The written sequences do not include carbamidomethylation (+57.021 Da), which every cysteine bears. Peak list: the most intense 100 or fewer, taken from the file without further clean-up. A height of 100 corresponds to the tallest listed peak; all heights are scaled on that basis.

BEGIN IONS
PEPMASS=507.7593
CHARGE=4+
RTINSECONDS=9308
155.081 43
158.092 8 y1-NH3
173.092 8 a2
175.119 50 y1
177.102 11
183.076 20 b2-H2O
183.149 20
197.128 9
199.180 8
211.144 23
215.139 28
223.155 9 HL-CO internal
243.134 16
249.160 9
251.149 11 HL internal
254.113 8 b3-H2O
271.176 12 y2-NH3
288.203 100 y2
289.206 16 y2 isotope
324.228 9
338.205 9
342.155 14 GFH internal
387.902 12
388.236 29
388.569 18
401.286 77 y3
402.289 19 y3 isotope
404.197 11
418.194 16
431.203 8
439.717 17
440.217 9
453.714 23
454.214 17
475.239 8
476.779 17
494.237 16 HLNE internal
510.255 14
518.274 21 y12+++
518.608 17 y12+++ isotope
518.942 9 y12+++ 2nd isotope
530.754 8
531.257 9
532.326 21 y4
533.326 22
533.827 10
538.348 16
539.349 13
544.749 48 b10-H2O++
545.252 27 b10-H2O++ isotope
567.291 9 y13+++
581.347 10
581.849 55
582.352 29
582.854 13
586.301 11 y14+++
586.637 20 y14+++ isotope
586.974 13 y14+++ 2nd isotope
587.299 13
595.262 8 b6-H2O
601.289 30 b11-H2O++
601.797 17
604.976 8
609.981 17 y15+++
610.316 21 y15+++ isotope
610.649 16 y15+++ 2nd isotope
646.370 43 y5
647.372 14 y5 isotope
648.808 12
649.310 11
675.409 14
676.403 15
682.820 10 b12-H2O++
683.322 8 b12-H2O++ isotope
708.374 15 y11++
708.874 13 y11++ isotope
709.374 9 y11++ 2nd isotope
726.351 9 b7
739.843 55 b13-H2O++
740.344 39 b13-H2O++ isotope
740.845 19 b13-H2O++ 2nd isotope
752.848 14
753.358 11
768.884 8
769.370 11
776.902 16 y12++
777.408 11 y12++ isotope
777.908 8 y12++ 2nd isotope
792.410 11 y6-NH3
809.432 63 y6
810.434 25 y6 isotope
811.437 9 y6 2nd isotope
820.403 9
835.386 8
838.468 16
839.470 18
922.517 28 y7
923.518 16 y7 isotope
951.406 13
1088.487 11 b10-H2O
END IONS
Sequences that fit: {"EAAGFHLNEHLYNMIIR": "99%"}
Modified residues: none
Molecular formula: C91H138N26O25S
Monoisotopic mass: 2027.0047 Da
Mass error: +1.7 ppm
Bond coverage: 13 of 16
Protein's organism: Homo sapiens
Order not shown by the fragments: E1-A2, N8-H10

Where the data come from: The sample comes from Homo sapiens. The fragments were produced by HCD.